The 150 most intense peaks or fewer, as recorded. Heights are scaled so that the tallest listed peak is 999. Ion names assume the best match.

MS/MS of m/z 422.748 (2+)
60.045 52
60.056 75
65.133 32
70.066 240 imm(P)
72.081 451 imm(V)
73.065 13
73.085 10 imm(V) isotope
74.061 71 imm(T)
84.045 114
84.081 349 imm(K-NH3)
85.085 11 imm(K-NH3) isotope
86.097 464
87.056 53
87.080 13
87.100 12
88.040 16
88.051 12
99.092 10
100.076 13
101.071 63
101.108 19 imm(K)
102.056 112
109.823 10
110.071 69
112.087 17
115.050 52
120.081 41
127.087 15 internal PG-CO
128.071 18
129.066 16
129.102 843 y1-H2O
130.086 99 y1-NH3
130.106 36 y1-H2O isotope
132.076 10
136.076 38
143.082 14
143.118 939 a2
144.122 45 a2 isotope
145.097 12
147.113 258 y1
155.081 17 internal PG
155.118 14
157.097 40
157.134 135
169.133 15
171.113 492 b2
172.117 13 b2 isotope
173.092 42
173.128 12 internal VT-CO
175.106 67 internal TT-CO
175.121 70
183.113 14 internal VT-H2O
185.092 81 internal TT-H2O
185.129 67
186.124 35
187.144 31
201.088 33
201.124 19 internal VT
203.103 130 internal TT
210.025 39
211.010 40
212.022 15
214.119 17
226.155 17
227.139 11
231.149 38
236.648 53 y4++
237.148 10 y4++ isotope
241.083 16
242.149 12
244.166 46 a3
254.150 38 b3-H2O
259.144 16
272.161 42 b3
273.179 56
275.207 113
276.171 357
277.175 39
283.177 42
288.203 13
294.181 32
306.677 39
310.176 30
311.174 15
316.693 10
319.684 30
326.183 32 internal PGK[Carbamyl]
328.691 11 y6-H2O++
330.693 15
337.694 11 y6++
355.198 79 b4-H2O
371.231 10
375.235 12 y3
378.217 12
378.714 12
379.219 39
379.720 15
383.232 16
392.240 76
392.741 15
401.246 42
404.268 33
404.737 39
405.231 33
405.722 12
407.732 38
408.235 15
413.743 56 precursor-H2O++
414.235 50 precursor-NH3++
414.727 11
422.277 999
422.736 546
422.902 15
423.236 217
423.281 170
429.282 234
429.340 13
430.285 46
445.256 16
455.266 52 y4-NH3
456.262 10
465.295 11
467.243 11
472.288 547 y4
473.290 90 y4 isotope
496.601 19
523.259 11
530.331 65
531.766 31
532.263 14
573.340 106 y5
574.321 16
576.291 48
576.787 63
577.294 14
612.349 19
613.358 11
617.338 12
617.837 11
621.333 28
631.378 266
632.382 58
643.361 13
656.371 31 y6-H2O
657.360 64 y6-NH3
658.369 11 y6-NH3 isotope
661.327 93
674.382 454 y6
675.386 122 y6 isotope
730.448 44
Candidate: AVTTPGK[Carbamyl]K
Assignment confidence: 75%
Also possible: none of these, 25%

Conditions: Species sampled: Homo sapiens. The sample: strain: HEK-293T; material: cells. Protease: trypsin. Mass spectrometer: Q Exactive. Fragmentation method: HCD.